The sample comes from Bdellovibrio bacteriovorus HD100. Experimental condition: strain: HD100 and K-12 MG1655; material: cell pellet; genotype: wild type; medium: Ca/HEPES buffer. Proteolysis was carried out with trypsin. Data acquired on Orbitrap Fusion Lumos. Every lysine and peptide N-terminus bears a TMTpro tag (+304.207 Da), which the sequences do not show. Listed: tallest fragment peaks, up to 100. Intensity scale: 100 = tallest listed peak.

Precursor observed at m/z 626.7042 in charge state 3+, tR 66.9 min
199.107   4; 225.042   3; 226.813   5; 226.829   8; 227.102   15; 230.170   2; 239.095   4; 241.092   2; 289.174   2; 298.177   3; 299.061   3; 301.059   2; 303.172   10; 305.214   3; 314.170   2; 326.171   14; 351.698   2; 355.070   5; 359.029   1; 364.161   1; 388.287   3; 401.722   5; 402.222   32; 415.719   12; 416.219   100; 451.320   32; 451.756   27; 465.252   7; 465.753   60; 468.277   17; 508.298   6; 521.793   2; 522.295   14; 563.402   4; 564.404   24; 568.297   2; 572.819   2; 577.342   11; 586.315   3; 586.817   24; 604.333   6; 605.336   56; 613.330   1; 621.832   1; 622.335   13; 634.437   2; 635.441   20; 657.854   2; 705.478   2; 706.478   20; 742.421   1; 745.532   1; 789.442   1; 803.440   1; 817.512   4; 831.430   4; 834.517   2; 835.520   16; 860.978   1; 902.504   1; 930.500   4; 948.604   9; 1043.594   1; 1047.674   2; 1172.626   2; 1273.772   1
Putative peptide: YHPEVIEAALK
P(correct): 0.99
Chemical formula: C75[13C]14H142N16[15N]4O23; Intensity explained: 75%; Cleavages seen: 10 of 10; Precursor neutral mass: 1877.091 Da
Explained peaks: 416.22 = b4²⁺, 465.75 = b5²⁺, 605.34 = b2, 451.32 = y1, 586.82 = b7²⁺, 564.40 = y2, 635.44 = y3, 706.48 = y4, 468.28 = b1, 835.52 = y5, 227.10 = internal PE, 326.17 = internal PEV, 522.30 = b6²⁺, 622.34 = b8²⁺, 577.34 = a2, 303.17 = b2²⁺, 948.60 = y6, 831.43 = b4, 199.11 = internal PE-CO, 930.50 = b5, 817.51 = y5-H2O, 305.21 = tag ion, 351.70 = b3²⁺, 568.30 = internal PEVIE, 314.17 = internal IEA, 1047.67 = y7, 657.85 = b9²⁺, 1172.63 = b7, 1273.77 = y9, 364.16 = internal HPE, 803.44 = a4, 613.33 = b8-H2O²⁺, 902.50 = a5